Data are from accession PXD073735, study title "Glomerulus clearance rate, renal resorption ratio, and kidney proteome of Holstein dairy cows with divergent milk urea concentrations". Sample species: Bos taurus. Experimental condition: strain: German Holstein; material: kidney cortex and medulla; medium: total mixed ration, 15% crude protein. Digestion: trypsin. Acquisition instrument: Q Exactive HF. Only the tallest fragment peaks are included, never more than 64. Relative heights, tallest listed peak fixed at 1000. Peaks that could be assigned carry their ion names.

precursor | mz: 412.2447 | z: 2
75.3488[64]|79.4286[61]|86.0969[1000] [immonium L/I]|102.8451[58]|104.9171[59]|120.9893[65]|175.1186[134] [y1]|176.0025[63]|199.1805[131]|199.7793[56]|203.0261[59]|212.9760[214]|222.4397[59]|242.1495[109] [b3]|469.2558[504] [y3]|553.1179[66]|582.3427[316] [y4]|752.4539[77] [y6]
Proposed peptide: AGILFFR (95%)
Chemical formula: C41H62N10O8 | Calculated monoisotopic mass: 822.4752 Da | Matched intensity: 69% | Bonds covered: 4 of 6 | From protein: EF-hand calcium binding domain 5 (EFCAB5, A0AAA9TV03) | Protein's organism: Bos taurus | Observed mass: 822.475 Da | Residues whose order the peaks leave open: G2-I3